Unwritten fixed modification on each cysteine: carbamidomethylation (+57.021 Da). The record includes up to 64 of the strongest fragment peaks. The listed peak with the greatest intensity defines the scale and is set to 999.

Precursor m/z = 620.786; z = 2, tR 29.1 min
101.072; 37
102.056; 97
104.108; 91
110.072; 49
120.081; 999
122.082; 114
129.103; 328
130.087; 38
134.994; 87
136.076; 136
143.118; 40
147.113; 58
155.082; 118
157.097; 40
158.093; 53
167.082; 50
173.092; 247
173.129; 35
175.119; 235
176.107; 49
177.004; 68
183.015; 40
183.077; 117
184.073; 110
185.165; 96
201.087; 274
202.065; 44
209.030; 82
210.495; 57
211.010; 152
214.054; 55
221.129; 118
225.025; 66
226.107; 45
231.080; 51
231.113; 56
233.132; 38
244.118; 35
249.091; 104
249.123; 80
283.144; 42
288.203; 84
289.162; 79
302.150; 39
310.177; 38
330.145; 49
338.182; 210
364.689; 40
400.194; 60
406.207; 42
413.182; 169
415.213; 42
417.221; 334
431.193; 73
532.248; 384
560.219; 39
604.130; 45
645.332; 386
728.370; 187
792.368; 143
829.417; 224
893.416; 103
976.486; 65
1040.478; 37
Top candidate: EAFTM(ox)IDQNR, near certain, 99%
Modified residues: oxidation on M5
Elemental formula: C51H81N15O19S
Share of listed intensity explained: 61%
Order not fixed by the main ion series: E1-A2
Matched peaks:
101.072; 37 = immonium Q
102.056; 97 = a1
104.108; 91 = none
110.072; 49 = none
120.081; 999 = immonium F
122.082; 114 = none
129.103; 328 = none
130.087; 38 = none
134.994; 87 = none
136.076; 136 = none
143.118; 40 = none
147.113; 58 = none
155.082; 118 = none
157.097; 40 = none
158.093; 53 = y1-NH3
167.082; 50 = none
173.092; 247 = a2
173.129; 35 = none
175.119; 235 = y1
176.107; 49 = none
177.004; 68 = none
183.015; 40 = none
183.077; 117 = b2-H2O
184.073; 110 = none
185.165; 96 = none
201.087; 274 = b2
202.065; 44 = none
209.030; 82 = none
210.495; 57 = none
211.010; 152 = none
214.054; 55 = none
221.129; 118 = int(FT-CO)
225.025; 66 = none
226.107; 45 = none
231.080; 51 = int(TM(ox)-H2O)
231.113; 56 = int(FT-H2O)
233.132; 38 = none
244.118; 35 = none
249.091; 104 = int(TM(ox))
249.123; 80 = int(FT)
283.144; 42 = none
288.203; 84 = none
289.162; 79 = y2
302.150; 39 = none
310.177; 38 = none
330.145; 49 = b3-H2O
338.182; 210 = none
364.689; 40 = none
400.194; 60 = y3-NH3
406.207; 42 = none
413.182; 169 = none
415.213; 42 = none
417.221; 334 = y3
431.193; 73 = b4-H2O
532.248; 384 = y4
560.219; 39 = none
604.130; 45 = none
645.332; 386 = y5
728.370; 187 = y6-CH4SO
792.368; 143 = y6
829.417; 224 = y7-CH4SO
893.416; 103 = y7
976.486; 65 = y8-CH4SO
1040.478; 37 = y8

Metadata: Source species: Macrostomum lignano. Recorded for this sample: strain: DV1. Digestion enzyme: trypsin. Instrument: Q Exactive; fragmentation: HCD.